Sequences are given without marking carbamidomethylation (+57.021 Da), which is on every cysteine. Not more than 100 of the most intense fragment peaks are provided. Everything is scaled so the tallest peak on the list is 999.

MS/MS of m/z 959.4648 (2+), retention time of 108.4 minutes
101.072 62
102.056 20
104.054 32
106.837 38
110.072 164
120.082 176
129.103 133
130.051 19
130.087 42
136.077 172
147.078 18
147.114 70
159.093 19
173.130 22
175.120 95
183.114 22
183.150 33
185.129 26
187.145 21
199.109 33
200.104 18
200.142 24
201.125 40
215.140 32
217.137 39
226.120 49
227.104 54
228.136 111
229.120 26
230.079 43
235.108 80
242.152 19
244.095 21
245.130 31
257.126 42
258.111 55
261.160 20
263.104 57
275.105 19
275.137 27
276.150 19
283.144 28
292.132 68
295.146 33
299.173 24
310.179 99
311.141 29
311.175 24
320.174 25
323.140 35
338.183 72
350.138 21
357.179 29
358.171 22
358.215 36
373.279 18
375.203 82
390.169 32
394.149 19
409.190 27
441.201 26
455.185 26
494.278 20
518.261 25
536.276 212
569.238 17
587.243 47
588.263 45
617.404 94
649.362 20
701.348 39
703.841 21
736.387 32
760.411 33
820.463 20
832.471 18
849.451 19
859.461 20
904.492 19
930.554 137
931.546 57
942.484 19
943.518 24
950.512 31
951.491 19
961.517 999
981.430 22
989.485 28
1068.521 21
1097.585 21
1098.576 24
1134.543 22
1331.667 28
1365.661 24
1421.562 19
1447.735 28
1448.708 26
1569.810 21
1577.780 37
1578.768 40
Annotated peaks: 102.056 immonium E, 120.082 immonium F, 129.103 y1-H2O, 130.087 y1-NH3, 136.077 immonium Y, 147.114 y1, 230.079 b2, 310.179 y2, 350.138 int. DYA, 358.171 int. NKD, 390.169 int. PEY, 455.185 b4-NH3, 518.261 y4-H2O, 536.276 y4, 569.238 b5-H2O, 587.243 b5, 649.362 y5, 736.387 y6, 950.512 y8, 1097.585 y9, 1331.667 y11
Possible identities:
* DNNKDYAFTISLPEYK, fairly confident
Calculated mass: 1916.9156 Da
Error: -0.3 ppm
Intensity explained: 25%
Cleavages seen: 9 of 15
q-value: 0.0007
Measured neutral mass: 1916.915 Da
Residues the ladder does not order: D1-N2, N3-D5, Y6-A7, T9-I10, P13-E14

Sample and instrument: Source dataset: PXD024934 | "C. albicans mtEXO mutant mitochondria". Species: Candida albicans. Experimental condition: material: isolated mitochondria; extract: FASP trypsin digest. The proteins had been digested by trypsin. Instrument: LTQ Orbitrap Elite (fragmentation by HCD).